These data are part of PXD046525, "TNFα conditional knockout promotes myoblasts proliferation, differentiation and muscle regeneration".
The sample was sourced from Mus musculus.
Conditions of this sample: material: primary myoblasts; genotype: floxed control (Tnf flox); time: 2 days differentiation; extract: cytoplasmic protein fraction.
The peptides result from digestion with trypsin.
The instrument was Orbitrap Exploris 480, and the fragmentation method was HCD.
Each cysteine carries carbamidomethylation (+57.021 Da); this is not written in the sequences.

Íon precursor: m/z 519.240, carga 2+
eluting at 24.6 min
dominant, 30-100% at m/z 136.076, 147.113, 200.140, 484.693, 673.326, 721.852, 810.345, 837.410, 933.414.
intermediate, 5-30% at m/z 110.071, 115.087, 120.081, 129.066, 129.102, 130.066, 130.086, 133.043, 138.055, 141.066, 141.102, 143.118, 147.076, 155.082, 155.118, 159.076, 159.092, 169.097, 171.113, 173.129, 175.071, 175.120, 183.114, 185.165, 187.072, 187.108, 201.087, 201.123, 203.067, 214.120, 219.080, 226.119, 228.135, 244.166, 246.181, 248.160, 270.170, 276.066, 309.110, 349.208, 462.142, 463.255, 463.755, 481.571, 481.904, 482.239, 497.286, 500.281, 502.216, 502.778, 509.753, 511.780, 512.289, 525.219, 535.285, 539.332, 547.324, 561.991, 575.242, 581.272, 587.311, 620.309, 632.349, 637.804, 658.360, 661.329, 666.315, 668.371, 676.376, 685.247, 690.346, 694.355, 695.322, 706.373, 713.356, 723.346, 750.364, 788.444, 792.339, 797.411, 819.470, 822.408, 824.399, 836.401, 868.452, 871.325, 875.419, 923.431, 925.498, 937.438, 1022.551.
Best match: NIDCWTTK
Match confidence: 99%
Next best: -
Mods: only the fixed ones; Calculated mass: 1036.4648 Da; Explained intensity: 27%; Bonds covered: 7 of 7; From protein: Transmembrane protein 87B (Tmem87b, Q8BKU8); Residues whose order the peaks leave open: none
Ions assigned: 129.102 y1-H2O; 130.086 y1-NH3; 133.043 immonium C(cam); 147.113 y1; 159.092 immonium W; 200.140 a2; 228.135 b2; 248.160 y2; 349.208 y3; 462.142 int(DCW); 535.285 y4; 695.322 y5; 792.339 y6-H2O; 810.345 y6; 923.431 y7
Probable second peptide in the scan: AVAEEPPGLR (2+, m/z 519.78): 171.113 b2; 175.120 y1; 539.332 y5; 668.371 y6; 797.411 y7; 868.452 y8